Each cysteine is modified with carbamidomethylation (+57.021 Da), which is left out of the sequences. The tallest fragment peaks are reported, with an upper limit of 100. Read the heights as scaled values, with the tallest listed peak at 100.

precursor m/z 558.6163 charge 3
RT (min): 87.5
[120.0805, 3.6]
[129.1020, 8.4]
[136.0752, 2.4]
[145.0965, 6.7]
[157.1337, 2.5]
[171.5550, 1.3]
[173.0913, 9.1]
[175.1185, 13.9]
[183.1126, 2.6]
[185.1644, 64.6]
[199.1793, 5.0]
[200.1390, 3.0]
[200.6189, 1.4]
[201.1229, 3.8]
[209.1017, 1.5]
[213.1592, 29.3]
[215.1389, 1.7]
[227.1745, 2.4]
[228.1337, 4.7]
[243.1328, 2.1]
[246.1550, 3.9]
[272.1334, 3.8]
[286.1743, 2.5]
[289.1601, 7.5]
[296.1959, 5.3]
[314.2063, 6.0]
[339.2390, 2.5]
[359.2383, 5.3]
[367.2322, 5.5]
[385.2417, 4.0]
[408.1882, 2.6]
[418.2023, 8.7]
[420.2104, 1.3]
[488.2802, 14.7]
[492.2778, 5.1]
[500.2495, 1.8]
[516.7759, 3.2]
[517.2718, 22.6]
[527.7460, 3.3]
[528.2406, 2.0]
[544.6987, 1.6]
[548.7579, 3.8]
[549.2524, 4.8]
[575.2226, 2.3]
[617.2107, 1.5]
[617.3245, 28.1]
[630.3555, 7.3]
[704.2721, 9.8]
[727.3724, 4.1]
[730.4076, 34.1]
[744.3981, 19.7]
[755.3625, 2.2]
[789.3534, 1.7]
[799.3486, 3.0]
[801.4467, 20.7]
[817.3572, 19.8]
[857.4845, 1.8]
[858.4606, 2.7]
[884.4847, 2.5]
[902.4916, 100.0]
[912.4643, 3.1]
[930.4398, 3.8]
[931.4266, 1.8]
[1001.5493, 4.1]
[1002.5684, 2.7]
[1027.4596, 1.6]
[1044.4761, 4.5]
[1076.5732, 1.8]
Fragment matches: 175.1185 (y1+ +R), 289.1601 (y2+ +N), 418.2023 (y3+ +E), 517.2718 (y4+ +V), 630.3555 (y5+ +I), 744.3981 (y6+ +N), 857.4845 (y7+ +I), 704.2721 (b6+), 817.3572 (b7+ +L), 930.4398 (b8+ +I), 1044.4761 (b9+ +N), 272.1334 (y2-NH3+), 500.2495 (y4-NH3+), 727.3724 (y6-NH3+), 799.3486 (b7-H2O+), 1027.4596 (b9-NH3+)
First choice: KEDSDELINIVENR
ID confidence: 99%
Other possibilities: nothing close
Modifications: none
Elemental formula: C69H116N20O28
Monoisotopic mass: 1672.8268 Da
Precursor error: +0.2 ppm
Matched intensity: 23%
Bond coverage: 8 of 13
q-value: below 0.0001
Taxon: Bacillus atrophaeus
Residues the ladder does not order: K1-E6
Likely interfering peptide: LVTALEEIAR (2+, m/z 557.83): 213.1592 (b2+), 246.1550 (y2+), 314.2063 (b3+), 359.2383 (y3+), 385.2417 (b4+), 488.2802 (y4+), 617.3245 (y5+), 730.4076 (y6+), 801.4467 (y7+), 902.4916 (y8+)

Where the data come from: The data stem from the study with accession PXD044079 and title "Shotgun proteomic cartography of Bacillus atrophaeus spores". Sample species: Bacillus atrophaeus ATCC 9372. Recorded for this sample: strain: ATCC 9372; material: spores; extract: SDS-PAGE single band, trypsin digest. The protease used was trypsin. The peptides were measured on Q Exactive HF.